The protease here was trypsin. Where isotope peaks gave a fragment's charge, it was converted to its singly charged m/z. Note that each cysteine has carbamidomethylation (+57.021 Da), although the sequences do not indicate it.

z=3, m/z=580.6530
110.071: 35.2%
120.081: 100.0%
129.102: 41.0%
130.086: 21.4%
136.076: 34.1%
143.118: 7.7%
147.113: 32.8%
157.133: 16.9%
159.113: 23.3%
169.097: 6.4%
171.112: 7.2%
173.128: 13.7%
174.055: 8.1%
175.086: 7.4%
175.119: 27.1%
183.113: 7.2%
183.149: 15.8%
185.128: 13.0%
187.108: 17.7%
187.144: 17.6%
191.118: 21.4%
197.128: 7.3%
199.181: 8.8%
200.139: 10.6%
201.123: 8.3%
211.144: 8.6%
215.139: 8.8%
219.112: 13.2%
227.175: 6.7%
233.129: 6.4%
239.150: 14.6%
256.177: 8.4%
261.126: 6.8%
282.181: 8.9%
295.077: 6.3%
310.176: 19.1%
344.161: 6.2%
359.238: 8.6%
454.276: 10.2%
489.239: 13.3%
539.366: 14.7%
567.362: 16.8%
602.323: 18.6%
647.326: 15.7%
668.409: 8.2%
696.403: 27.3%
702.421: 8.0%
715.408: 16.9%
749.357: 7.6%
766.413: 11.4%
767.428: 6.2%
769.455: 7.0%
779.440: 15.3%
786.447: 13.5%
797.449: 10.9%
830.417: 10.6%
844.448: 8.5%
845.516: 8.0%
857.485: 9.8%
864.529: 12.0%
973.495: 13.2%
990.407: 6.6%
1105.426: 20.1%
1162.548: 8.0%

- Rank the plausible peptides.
  1. VRPTLETLM[Oxidation]M[Oxidation]ILYK: confident, 99%

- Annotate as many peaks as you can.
  147.11: y1 +K; 310.18: y2 +Y; 830.42: y6; 256.18: b2 +VR; 454.28: b4 +PT; 567.36: b5 +L; 696.40: b6 +E; 797.45: b7 +T; 129.10: y1-H2O; 130.09: y1-NH3; 766.41: y6-CH4SO; 239.15: b2-NH3; 120.08: b2-NH3(2+); 779.44: b7-H2O; 539.37: a5; 668.41: a6; 769.46: a7; 136.08: imm. Y

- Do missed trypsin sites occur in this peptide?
  None were missed.

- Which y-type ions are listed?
  y1, y2 and y6.

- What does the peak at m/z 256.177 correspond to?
  Ion b2 is the peak at m/z 256.177: the first 2 residues (VR), charge 1+.

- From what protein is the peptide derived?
  SFRICE_001228 (SFRICE_001228, A0A2H1WJ64, Spodoptera frugiperda), residues 87 to 100; it is shared, with other genes numbering 1.